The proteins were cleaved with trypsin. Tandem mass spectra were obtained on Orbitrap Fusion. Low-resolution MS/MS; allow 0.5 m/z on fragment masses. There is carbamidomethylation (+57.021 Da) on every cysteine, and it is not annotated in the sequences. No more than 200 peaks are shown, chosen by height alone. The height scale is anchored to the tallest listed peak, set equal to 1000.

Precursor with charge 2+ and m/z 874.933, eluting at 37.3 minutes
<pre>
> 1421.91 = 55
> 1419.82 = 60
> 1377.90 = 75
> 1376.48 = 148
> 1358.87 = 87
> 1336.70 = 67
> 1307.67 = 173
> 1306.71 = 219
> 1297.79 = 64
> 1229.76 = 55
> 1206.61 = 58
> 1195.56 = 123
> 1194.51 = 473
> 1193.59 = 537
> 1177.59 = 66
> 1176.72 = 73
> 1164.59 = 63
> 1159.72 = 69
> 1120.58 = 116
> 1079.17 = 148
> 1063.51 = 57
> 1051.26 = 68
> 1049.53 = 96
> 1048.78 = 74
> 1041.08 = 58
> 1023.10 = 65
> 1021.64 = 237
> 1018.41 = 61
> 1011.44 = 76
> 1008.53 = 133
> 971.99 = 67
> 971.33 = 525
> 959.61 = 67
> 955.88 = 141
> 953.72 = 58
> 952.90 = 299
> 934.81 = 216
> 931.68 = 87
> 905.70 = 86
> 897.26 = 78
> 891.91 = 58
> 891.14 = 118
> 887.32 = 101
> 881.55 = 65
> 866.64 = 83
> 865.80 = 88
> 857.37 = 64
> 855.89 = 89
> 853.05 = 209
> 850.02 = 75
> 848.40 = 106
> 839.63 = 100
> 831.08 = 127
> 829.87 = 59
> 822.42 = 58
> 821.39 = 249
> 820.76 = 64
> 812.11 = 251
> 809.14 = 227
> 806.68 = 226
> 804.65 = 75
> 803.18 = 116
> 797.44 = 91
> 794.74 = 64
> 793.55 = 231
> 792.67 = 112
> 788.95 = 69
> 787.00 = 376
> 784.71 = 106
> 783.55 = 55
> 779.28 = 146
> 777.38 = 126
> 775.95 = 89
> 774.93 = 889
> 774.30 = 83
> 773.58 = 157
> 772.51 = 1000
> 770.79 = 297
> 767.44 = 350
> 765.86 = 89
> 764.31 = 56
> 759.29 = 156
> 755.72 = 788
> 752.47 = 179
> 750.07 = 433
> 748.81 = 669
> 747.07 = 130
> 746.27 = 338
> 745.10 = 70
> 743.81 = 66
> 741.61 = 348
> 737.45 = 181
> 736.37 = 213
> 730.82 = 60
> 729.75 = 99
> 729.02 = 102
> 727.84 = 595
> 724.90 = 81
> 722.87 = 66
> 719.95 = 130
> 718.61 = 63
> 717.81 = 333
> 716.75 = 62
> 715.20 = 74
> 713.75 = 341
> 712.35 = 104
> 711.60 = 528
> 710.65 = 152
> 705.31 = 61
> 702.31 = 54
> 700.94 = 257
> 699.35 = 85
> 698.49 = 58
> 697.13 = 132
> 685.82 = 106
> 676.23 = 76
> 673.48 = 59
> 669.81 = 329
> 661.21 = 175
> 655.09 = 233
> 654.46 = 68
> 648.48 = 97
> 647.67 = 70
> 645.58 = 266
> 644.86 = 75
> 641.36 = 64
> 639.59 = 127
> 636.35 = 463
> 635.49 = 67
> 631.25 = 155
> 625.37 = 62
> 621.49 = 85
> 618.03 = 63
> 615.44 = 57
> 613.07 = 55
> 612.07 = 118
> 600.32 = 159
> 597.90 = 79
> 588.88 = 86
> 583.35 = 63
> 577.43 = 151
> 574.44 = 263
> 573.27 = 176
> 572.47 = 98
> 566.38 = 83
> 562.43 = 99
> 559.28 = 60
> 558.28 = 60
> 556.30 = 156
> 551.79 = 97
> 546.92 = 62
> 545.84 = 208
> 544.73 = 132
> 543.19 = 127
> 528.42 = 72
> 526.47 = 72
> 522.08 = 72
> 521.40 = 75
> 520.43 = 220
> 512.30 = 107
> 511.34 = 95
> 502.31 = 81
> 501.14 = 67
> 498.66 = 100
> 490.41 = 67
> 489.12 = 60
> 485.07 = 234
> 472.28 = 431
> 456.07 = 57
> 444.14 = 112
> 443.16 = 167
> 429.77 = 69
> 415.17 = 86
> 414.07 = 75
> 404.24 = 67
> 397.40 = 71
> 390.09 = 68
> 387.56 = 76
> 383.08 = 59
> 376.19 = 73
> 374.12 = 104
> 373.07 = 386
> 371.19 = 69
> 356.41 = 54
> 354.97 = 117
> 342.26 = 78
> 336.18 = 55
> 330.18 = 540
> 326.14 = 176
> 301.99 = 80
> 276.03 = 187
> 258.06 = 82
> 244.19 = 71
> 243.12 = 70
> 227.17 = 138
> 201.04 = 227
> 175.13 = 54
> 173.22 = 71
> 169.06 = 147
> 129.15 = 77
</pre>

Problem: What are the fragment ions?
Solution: [(276.03, "y2"), (373.07, "y3"), (520.43, "y4"), (648.48, "y5"), (777.38, "y6"), (848.40, "y7"), (1008.53, "y8"), (1193.59, "y10"), (1306.71, "y11"), (1419.82, "y12"), (774.93, "y13++"), (839.63, "y14++"), (201.04, "b2"), (330.18, "b3"), (443.16, "b4"), (556.30, "b5"), (741.61, "b7"), (1229.76, "b11"), (1376.48, "b12"), (129.15, "y1-H2O"), (502.31, "y4-H2O"), (173.22, "a2"), (415.17, "a4"), (528.42, "a5"), (374.12, "y3 iso1"), (521.40, "y4 iso1"), (1194.51, "y10 iso1"), (1307.67, "y11 iso1")]

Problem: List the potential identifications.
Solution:
  AEELLGQCAEKFPEK - very high, 99%

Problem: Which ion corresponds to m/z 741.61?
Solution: m/z 741.61: b7, the first 7 residues (AEELLGQ), charge 1+.

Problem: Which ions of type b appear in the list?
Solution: b2, b3, b4, b5, b7, b11 and b12.

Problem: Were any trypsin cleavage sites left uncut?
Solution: The number of missed sites is 1: after K11.